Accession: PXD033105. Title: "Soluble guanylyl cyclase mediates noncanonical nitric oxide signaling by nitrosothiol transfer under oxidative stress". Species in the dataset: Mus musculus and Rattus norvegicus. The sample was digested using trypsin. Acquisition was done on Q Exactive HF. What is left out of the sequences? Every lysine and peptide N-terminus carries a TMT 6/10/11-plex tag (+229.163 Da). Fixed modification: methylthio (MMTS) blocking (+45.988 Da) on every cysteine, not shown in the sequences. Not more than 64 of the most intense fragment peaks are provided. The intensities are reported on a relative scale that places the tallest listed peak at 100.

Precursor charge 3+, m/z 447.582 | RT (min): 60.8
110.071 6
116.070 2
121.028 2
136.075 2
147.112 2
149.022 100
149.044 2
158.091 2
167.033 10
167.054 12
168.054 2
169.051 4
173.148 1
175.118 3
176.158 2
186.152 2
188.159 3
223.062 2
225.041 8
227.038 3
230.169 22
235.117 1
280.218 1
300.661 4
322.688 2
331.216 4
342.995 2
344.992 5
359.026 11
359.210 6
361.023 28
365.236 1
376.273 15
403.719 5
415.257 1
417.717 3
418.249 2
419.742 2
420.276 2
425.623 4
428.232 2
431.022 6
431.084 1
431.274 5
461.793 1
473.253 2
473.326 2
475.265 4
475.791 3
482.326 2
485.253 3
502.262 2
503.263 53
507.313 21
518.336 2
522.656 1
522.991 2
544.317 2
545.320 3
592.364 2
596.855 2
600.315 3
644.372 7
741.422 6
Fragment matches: {"y1": 376.273, "y2": 507.313, "y3": 644.372, "y3 2+": 322.688, "y4": 741.422, "y5 2+": 419.742, "b1": 359.210, "b3": 503.263, "b4": 600.315, "b6 2+": 417.717, "b2-H2O": 428.232, "b3-H2O": 485.253, "a1": 331.216, "a2": 418.249, "a3": 475.265, "immonium H": 110.071, "whole tag": 230.169}
ID: ESGPPHMK, probability 99%
Modifications: only the fixed ones; Formula: C53[13C]8H99N13[15N]2O16S; Intensity explained: 38%; Bond coverage: 6 of 7; Measured neutral mass: 1339.724 Da; Order not fixed by the main ion series: S2-G3